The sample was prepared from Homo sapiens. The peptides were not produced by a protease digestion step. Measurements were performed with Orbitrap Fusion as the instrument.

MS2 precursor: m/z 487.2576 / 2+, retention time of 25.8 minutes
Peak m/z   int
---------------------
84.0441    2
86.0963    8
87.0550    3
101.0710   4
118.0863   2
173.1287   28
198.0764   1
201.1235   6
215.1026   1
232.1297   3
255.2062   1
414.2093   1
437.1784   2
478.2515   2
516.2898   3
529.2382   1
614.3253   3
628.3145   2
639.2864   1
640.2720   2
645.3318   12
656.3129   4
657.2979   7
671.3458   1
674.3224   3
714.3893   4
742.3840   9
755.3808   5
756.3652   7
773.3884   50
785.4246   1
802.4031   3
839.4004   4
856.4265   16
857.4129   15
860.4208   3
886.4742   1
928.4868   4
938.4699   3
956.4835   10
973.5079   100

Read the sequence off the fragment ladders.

The 2+ precursor ion, m/z 487.2576, has neutral mass 972.501 Da.

The y ladder begins at 19.018 (water plus a proton) and is read from the C-terminus:
y? 232.1297: +213.1119 = perhaps G + R, or N + V (order unknown)
y? 516.2898: +284.1601 = perhaps Q + R (order unknown)
y? 645.3318: +129.0420 = E
y? 773.3884: +128.0566 = Q
y? 886.4742: +113.0858 = L/I
Taking the last y ion from MH+ leaves 87.03 = S

Stepping through the b ions from the N-terminus, beginning from a proton (1.007):
b2 201.1235: +200.1162 = perhaps L/I + S, or T + V (order unknown)
b? 614.3253: +413.2018 = an unassigned stretch
b? 742.3840: +128.0587 = perhaps Q, or A + G (order unknown)
How far from the last b ion to MH+ minus water? 213.11 = perhaps G + R, or N + V (order unknown)

Given the precursor mass, the b ion at 614.3253 and the y ion at 516.2898 break bonds that are 156.10 apart: R

Putting the steps together: SLQER[128.0587][213.1119]. This is not a full sequence. I and L are not distinguished.

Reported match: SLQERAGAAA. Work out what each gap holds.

AG weighs 128.059, for the gap of 128.0587.
AAA weighs 213.111, for the gap of 213.1119.
The whole peptide comes to 972.499 Da, against 972.501 measured.

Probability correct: 98%
Peaks accounted for: immonium E-18 = 84.0441 | immonium L/I = 86.0963 | immonium Q = 101.0710 | a2 = 173.1287 | b2 = 201.1235 | y3 = 232.1297 | QER internal = 414.2093 | precursor-18^2+ = 478.2515 | y6 = 516.2898 | b5 = 614.3253 | y7 = 645.3318 | a7 = 714.3893 | b7 = 742.3840 | y8-18 = 755.3808 | y8-17 = 756.3652 | y8 = 773.3884 | y9 = 886.4742 | precursor = 973.5079